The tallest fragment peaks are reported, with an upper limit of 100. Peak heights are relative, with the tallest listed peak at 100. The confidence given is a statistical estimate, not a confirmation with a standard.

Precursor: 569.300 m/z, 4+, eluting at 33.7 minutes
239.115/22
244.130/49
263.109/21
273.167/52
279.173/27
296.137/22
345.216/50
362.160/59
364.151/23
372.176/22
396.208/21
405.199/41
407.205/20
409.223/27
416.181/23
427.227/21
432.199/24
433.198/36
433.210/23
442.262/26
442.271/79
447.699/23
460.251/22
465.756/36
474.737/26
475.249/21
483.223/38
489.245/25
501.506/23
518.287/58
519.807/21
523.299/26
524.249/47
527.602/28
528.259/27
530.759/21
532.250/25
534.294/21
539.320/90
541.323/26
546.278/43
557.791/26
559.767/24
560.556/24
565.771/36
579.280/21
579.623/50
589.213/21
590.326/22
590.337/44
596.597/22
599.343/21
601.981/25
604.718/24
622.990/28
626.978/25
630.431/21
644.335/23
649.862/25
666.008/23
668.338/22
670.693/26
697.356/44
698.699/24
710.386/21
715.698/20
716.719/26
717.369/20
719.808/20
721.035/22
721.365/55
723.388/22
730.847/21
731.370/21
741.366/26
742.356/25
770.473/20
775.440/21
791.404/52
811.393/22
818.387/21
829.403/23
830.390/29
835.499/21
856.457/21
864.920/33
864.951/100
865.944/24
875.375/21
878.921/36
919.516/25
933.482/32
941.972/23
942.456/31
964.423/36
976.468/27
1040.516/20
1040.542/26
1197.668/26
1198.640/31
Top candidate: LASHHPADFTPAVHASLDKFL
Confidence: 50%
Runners-up: LASHHPADFTPAVHASLDKFI (prob. 50%)
The I/L forms fit the peaks equally well.
Measured neutral mass: 2273.171 Da
Peak assignments for the leading candidate: 279.173 -> y2, 296.137 -> int ASH, 362.160 -> int SHH, 364.151 -> int DFT, 409.223 -> b4, 433.198 -> int ASHH, 465.756 -> y8++, 518.287 -> a5, 528.259 -> b5-H2O, 546.278 -> b5, 590.326 -> y11-H2O++, 599.343 -> y11++, 649.862 -> y12++, 666.008 -> b19+++, 668.338 -> y18+++, 697.356 -> y19+++, 721.035 -> y20+++, 721.365 -> y20+++ 13C, 723.388 -> y13++, 741.366 -> b14++, 775.440 -> y7-H2O, 811.393 -> b8-H2O, 829.403 -> b8, 864.951 -> y16++, 933.482 -> y17++, 976.468 -> b9, 1197.668 -> y11

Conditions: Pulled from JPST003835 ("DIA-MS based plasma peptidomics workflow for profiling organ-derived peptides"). The sample was prepared from Mus musculus. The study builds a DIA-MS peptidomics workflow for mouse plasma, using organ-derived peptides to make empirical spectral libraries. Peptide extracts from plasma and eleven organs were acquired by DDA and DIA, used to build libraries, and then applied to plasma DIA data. Recorded for this sample: material: liver; extract: endogenous peptide extract. Prep note: protease digestion skipped. The mass spectrometer used for acquisition was timsTOF HT.